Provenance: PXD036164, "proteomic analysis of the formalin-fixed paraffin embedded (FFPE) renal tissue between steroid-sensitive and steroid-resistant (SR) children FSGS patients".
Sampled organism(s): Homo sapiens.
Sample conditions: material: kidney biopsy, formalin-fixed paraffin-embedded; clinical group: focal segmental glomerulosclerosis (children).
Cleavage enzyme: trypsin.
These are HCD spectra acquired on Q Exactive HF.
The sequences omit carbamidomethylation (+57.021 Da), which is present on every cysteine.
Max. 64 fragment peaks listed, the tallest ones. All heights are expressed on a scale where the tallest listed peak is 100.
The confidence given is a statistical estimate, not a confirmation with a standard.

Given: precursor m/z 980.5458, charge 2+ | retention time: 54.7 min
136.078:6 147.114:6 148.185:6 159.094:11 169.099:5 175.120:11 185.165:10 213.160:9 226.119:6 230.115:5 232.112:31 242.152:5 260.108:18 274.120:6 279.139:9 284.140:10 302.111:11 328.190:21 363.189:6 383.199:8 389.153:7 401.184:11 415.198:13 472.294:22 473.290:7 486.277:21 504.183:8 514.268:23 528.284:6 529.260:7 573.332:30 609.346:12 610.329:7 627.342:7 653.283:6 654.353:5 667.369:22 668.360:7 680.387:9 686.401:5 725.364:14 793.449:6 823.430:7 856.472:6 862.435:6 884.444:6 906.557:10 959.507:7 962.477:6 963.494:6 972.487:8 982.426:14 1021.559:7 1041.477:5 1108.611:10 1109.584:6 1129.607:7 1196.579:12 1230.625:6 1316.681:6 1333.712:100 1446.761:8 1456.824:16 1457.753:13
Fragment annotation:
- W immonium, 159.094
- y1, 175.120
- a2, 185.165
- b2, 213.160
- PQ internal, 226.119
- b3, 328.190
- VDW internal, 401.184
- DWL internal, 415.198
- y4, 472.294
- a4, 486.277
- b4, 514.268
- y5, 609.346
- y11-NH3(2+), 610.329
- b5, 627.342
- PQSDLL internal, 654.353
- y12(2+), 667.369
- y6, 680.387
- y8, 906.557
- y9, 1021.559
- y10, 1108.611
- y12-NH3, 1316.681
- y12, 1333.712
Peptide call: IVDWLPQSDLLAHPSIR - firm
Modified residues: none | Mass error: +9.8 ppm | Share of listed intensity explained: 49% | Bond coverage: 11 of 16 | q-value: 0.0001 | Measured neutral mass: 1959.077 Da | Residues whose order the peaks leave open: I1-V2, P6-Q7, P14-I16